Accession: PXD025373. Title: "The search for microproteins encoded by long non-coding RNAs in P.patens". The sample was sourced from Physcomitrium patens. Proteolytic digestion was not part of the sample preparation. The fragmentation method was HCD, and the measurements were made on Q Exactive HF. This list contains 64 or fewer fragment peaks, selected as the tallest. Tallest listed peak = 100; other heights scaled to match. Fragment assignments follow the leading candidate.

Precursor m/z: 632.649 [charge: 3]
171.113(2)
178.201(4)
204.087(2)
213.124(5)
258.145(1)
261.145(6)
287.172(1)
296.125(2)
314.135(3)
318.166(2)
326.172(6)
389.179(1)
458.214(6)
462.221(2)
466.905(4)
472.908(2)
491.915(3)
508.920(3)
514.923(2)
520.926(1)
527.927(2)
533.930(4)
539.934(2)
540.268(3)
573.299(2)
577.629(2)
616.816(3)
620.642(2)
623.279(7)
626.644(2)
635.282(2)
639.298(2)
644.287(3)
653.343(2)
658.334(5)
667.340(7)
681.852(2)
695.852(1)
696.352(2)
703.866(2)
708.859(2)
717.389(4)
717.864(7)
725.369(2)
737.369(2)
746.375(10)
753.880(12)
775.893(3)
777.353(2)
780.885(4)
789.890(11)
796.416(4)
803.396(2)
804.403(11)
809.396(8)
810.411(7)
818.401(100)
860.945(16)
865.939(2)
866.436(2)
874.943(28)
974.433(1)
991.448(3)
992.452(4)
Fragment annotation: {"y2": 261.145, "y3": 318.166, "y5": 462.221, "b10^2+": 573.299, "b11^2+": 616.816, "b12^2+": 667.340, "b13^2+": 717.864, "b14^2+": 746.375, "b15^2+": 789.890, "b16^2+": 818.401, "b17^2+": 874.943, "b12-18^2+": 658.334, "b13-18^2+": 708.859, "b14-18^2+": 737.369, "b15-18^2+": 780.885, "b16-18^2+": 809.396, "b17-18^2+": 865.939, "b17-17^2+": 866.436, "parent-18^3+": 626.644, "int(GL)": 171.113, "int(SGL)": 258.145}
Proposed sequence: EPRRTTTTTTSTTGSGLE
Probability correct: 0.90
PTMs: none; Formula: C75H130N24O33; Calculated mass: 1894.9232 Da; Bond coverage: 8 of 17; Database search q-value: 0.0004; Source protein: Dehydrin (LOC112282923, A9U2L3); Precursor neutral mass: 1894.925 Da; Residues whose order the peaks leave open: E1-T10